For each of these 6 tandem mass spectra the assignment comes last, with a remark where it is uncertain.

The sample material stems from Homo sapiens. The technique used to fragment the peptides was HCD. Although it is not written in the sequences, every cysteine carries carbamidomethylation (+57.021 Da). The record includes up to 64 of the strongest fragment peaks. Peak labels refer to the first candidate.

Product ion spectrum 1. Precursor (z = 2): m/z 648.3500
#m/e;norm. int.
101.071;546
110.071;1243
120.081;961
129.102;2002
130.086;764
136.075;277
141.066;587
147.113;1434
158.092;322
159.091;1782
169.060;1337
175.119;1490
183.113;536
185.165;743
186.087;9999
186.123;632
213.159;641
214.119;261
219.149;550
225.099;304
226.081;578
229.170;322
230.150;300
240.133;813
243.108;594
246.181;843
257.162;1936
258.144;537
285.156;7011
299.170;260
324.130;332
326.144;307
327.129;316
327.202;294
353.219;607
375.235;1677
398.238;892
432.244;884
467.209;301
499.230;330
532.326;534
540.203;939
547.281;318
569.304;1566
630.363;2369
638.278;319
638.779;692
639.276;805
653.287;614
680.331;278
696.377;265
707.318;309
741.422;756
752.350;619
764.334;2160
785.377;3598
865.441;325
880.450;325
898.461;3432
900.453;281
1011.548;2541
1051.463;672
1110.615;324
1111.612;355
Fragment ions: y1 147.113, y2 246.181, y4 432.244, y5 569.304, y7 785.377, y8 898.461, y9 1011.548, y10 1110.615, b2 186.087, b3 285.156, b4 398.238, y1-18 129.102, y1-17 130.086, y6-18 680.331, y8-18 880.450, b2-17 169.060, a2 158.092, a3 257.162, internal-VL-28 185.165, internal-NV-28 186.123, internal-VL 213.159, internal-NV 214.119, internal-EHG 324.130, internal-NVL 327.202, Imm-H 110.071, y10 M+1 1111.612
Sequence: ANVLLSEHGEVK
Certainty: 99%

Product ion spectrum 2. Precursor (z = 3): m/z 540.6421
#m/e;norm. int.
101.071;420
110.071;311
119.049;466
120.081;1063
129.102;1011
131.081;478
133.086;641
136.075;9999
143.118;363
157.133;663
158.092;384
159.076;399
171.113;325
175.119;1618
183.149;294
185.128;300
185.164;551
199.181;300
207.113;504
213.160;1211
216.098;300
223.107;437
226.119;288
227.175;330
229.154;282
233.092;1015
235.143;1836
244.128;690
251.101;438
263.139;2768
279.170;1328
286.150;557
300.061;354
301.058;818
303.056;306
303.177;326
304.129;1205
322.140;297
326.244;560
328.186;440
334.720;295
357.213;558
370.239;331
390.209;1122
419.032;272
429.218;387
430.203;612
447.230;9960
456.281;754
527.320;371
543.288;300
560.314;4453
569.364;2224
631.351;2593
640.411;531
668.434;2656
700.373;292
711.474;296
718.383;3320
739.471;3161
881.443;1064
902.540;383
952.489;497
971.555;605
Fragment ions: y1 175.119, y2 303.177, y3 390.209, y4 447.230, y5 560.314, y6 631.351, y7 718.383, y8 881.443, y9 952.489, b2 244.128, b3 357.213, b4 456.281, b5 569.364, b6 668.434, b6^2 334.720, b7 739.471, b7^2 370.239, b8 902.540, y1-17 158.092, y2-17 286.150, y4-18 429.218, y4-17 430.203, y5-17 543.288, y7-18 700.373, b2-18 226.119, b9-18 971.555, a7 711.474, internal-SA-28 131.081, internal-VA-28 143.118, internal-AL-28 157.133, internal-SA 159.076, internal-VA 171.113, internal-AL 185.128, internal-IV-28 185.164, internal-IV 213.160, internal-SQ 216.098, internal-YS-28 223.107, internal-YS-18 233.092, internal-YS 251.101, internal-AYS-18 304.129, internal-AYS 322.140, internal-IVL 326.244, internal-DIV 328.186, Imm-Q 101.071, Imm-Y 136.075
Sequence: KDIVLVAYSALGSQR
Certainty: 99%

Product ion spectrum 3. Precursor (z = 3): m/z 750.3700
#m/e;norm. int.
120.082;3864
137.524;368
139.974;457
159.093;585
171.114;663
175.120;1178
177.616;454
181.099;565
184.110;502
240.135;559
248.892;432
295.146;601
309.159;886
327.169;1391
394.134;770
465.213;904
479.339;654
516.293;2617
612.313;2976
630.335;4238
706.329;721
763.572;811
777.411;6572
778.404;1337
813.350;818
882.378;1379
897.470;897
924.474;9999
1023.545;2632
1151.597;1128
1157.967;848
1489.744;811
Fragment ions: y1 175.120, y5 516.293, y6 630.335, y7 777.411, y8 924.474, y9 1023.545, y10 1151.597, b8-18 882.378, internal-FF 295.146, internal-PTQ-18 309.159, internal-PTQ 327.169, Imm-F 120.082
Sequence: QMSFTFASPTQVFFNGANVR
Certainty: 90%

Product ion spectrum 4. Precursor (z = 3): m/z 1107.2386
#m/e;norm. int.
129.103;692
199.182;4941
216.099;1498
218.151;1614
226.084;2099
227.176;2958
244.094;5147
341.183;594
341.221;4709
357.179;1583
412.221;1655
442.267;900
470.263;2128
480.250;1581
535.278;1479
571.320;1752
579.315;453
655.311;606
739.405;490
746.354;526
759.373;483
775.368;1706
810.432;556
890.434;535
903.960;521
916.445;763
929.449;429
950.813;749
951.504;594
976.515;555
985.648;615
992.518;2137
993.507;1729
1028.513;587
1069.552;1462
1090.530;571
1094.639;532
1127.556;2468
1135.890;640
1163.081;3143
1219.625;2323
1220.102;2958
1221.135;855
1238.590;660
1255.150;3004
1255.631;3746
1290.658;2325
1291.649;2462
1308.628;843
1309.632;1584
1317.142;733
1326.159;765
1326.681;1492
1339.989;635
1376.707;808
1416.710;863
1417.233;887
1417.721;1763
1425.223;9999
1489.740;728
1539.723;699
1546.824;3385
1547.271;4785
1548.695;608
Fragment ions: y15^2 775.368, y21^2 1127.556, y22^2 1163.081, y23^2 1219.625, y24^2 1255.150, y25^2 1290.658, y26^2 1326.159, y27^2 1376.707, y28^2 1425.223, y29^2 1489.740, y29^3 993.507, b2 227.176, b3 341.221, b4 470.263, b7 739.405, b8 810.432, y28-17^2 1416.710, a2 199.182
Sequence: IINEPTAAAIAYGLDKKGCAGGEKNVLIFDLG at M+1
Certainty: 85%
Not ruled out: other (prob. 15%)

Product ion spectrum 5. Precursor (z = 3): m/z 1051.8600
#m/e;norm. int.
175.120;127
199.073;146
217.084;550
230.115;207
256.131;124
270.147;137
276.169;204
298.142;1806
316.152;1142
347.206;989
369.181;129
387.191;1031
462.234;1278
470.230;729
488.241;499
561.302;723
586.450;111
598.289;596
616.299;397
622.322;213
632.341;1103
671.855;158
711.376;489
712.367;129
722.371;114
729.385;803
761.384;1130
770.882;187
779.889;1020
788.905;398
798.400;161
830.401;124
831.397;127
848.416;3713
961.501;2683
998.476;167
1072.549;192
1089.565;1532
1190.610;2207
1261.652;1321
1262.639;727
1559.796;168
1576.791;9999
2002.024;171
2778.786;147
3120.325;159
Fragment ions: y1 175.120, y2 276.169, y3 347.206, y4 462.234, y5 561.302, y6 632.341, y7 761.384, y8 848.416, y9 961.501, y10 1089.565, y11 1190.610, y12 1261.652, y15 1576.791, y15^2 788.905, y8-18 830.401, y8-17 831.397, y12-18^2 622.322, y13-18^2 671.855, y15-18^2 779.889, b3-18 256.131, b16-18 1559.796, internal-DT-18 199.073, internal-DT 217.084, internal-TQ 230.115, internal-DTV-18 298.142, internal-DTV 316.152, internal-DTVA 387.191
Sequence: VSSKVSGAQ(deam)EMVSSAKDTVATQLSEAVDATR
Certainty: 70%
Not ruled out: VSSKVSGAQEMVSSAKDTVATQLSEAVDATR at M+1 (prob. 20%)
The extra dalton could be deamidation or an isotope peak.

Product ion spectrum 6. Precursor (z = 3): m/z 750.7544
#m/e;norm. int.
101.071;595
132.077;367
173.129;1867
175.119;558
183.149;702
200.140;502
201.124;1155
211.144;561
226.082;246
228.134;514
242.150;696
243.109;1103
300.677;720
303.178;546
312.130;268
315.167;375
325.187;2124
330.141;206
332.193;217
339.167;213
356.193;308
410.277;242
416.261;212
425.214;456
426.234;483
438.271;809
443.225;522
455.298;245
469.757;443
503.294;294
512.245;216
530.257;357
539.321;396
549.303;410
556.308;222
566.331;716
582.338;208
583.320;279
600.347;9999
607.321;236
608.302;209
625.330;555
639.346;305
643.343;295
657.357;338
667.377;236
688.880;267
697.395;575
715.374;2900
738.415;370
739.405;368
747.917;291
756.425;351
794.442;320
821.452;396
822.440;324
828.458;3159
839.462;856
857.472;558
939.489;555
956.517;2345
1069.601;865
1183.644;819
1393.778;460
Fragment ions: y1 175.119, y2 303.178, y3 416.261, y4 503.294, y5 600.347, y5^2 300.677, y6 715.374, y7 828.458, y8 956.517, y9 1069.601, y10 1183.644, y12 1393.778, y12^2 697.395, y13^2 747.917, b2 201.124, b3 315.167, b4 443.225, b5 530.257, b6 643.343, b7 756.425, b8 857.472, y5-18 582.338, y5-17 583.320, y8-17 939.489, y8-18^2 469.757, y12-17^2 688.880, b4-18 425.214, b5-18 512.245, b6-18 625.330, b7-18 738.415, b7-17 739.405, b8-18 839.462, a2 173.129, internal-PL-28 183.149, internal-LN-28 200.140, internal-PL 211.144, internal-LN 228.134, internal-LQ 242.150, internal-NQ 243.109, internal-NQS-18 312.130, internal-PLN 325.187, internal-NQS 330.141, internal-NLQ 356.193, internal-TPLN 426.234, internal-PLNL 438.271, internal-PLNLQ 566.331, Imm-Q 101.071
Sequence: TVNQSLLTPLNLQIDPSIQR
Certainty: 99%